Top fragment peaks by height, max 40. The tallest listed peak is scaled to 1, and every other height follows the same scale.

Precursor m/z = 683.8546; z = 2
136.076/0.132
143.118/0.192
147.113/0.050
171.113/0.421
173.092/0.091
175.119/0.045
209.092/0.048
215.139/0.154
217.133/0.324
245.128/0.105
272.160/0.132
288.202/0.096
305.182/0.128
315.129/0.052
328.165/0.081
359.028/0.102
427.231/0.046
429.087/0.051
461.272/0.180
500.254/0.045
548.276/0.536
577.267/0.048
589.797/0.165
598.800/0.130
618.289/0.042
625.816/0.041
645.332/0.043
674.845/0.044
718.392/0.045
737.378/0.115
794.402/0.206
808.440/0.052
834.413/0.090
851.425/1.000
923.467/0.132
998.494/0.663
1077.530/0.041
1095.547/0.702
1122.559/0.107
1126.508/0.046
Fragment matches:
  147.113 y1 +K
  305.182 y3 +AS
  461.272 y4 +K(fo)
  737.378 y6 +FE
  794.402 y7 +G
  851.425 y8 +G
  998.494 y9 +F
  1095.547 y10 +P
  548.276 y10 2+
  598.800 y11 2+ +T
  171.113 b2 +VA
  272.160 b3 +T
  1077.530 y10-H2O
  589.797 y11-H2O 2+
  143.118 a2
  674.845 prec-H2O 2+
  173.092 int. AT
  217.133 int. PF-CO
  245.128 int. PF
Peptide: VATPFGGFEK(fo)ASK 90%
Elemental formula: C63H95N15O19; Calculated monoisotopic mass: 1365.6929 Da; Mass error: +1.3 ppm; Share of listed intensity explained: 78%; Cleavages seen: 9 of 12; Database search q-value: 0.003; Source protein: Myozenin-2 (Myoz2, Q9JJW5); Residues: 188-200; Species: Mus musculus; Precursor neutral mass: 1365.695 Da; Residues the ladder does not order: V1-A2, F8-E9, A11-S12

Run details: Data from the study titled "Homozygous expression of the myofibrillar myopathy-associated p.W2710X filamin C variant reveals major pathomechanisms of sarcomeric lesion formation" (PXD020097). Derived from Mus musculus. Experimental condition: material: soleus muscle fiber sarcoplasm, laser-microdissected; extract: tryptic digest. The digesting enzyme was trypsin. Analysis was carried out on Q Exactive.